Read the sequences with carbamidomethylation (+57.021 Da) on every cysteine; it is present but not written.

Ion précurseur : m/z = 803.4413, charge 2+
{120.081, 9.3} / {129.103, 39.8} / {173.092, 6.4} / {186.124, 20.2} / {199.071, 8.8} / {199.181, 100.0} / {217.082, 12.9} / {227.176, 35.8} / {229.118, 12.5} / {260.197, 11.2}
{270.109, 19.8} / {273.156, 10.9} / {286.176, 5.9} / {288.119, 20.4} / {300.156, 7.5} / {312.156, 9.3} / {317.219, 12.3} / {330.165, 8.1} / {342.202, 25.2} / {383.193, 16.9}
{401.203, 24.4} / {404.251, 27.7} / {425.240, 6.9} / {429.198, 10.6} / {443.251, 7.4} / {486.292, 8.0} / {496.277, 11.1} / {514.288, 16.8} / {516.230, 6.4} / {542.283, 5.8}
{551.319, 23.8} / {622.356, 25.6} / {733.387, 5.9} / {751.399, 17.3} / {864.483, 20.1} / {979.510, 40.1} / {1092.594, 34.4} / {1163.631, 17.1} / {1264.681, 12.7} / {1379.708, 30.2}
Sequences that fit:
* LLDTALDLEAFSGKL	near certain
Modifications: none
Chemical formula: C73H120N16O24
Calculated monoisotopic mass: 1604.8661 Da
Precursor error: +1.2 ppm
Bonds covered: 12 of 14
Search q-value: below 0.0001
Source protein: 2-oxoglutarate dehydrogenase complex component E1 (OGDH, A0A8P4FZA4)
Observed mass: 1604.868 Da
Residues whose order the peaks leave open: K14-L15
Peak identities:
{120.081, 9.3} immonium F / {129.103, 39.8} ? / {173.092, 6.4} int TA / {186.124, 20.2} int GK / {199.071, 8.8} int DT-H2O / {199.181, 100.0} a2 / {217.082, 12.9} int DT / {227.176, 35.8} b2 / {229.118, 12.5} int LD / {260.197, 11.2} y2
{270.109, 19.8} int DTA-H2O / {273.156, 10.9} int SGK / {286.176, 5.9} int TAL / {288.119, 20.4} int DTA / {300.156, 7.5} int ALD / {312.156, 9.3} int LDT-H2O / {317.219, 12.3} y3 / {330.165, 8.1} int LDT / {342.202, 25.2} b3 / {383.193, 16.9} ?
{401.203, 24.4} int LDTA / {404.251, 27.7} y4 / {425.240, 6.9} b4-H2O / {429.198, 10.6} int DLEA / {443.251, 7.4} b4 / {486.292, 8.0} a5 / {496.277, 11.1} b5-H2O / {514.288, 16.8} b5 / {516.230, 6.4} ? / {542.283, 5.8} ?
{551.319, 23.8} y5 / {622.356, 25.6} y6 / {733.387, 5.9} y7-H2O / {751.399, 17.3} y7 / {864.483, 20.1} y8 / {979.510, 40.1} y9 / {1092.594, 34.4} y10 / {1163.631, 17.1} y11 / {1264.681, 12.7} y12 / {1379.708, 30.2} y13

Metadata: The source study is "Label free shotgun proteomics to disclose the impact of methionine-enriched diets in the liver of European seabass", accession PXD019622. Taxonomy: Dicentrarchus labrax. Recorded for this sample: material: liver; time: 85 days of feeding. enzyme=trypsin. The mass spectrometer was Q Exactive.